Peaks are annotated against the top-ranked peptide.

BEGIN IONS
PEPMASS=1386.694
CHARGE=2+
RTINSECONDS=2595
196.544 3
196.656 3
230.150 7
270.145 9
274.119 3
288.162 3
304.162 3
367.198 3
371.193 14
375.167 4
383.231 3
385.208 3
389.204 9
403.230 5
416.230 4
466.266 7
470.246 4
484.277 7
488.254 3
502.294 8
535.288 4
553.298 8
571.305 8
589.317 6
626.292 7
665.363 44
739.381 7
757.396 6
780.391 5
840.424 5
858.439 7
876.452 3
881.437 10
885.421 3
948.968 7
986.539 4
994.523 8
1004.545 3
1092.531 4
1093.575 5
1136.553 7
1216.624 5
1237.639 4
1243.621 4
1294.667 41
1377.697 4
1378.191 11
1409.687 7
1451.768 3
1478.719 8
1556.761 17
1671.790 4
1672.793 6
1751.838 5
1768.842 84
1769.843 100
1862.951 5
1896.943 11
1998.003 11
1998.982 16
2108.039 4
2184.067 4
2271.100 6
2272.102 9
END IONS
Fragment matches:
- 230.150: internal TK
- 270.145: b3-H2O
- 274.119: internal SW
- 304.162: y2
- 371.193: b4-H2O
- 375.167: internal SWT
- 389.204: b4
- 403.230: y3
- 416.230: internal WTK
- 484.277: b5-H2O
- 488.254: internal TLSW
- 502.294: b5
- 571.305: b6-H2O
- 589.317: b6
- 665.363: y5
- 757.396: b7-H2O
- 780.391: y6
- 858.439: b8-H2O
- 876.452: b8
- 881.437: y7
- 948.968: y17++
- 986.539: b9-H2O
- 994.523: y8
- 1004.545: b9
- 1092.531: y19++
- 1093.575: y9
- 1216.624: b11
- 1237.639: y11
- 1294.667: y12
- 1377.697: precursor-H2O++
- 1378.191: precursor-NH3++
- 1409.687: y13
- 1478.719: b13
- 1556.761: y14
- 1671.790: y15
- 1672.793: y15 isotope
- 1751.838: y16-NH3
- 1768.842: y16
- 1769.843: y16 isotope
- 1896.943: y17
- 1998.003: y18
- 2108.039: b20
- 2184.067: y19
- 2271.100: b21
- 2272.102: b21 isotope
Match: TSVTLSWTKPDFDGGSVITDYVVER [secure, 99%]
Mods: none
Chemical formula: C124H190N30O42
Calculated mass: 2771.3654 Da
Intensity explained: 84%
Bond coverage: 19 of 24
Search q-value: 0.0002
Precursor neutral mass: 2771.373 Da

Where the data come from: Taxonomy: Sus scrofa domesticus. The digest was prepared with trypsin. Instrument and fragmentation method: Q Exactive HF, HCD.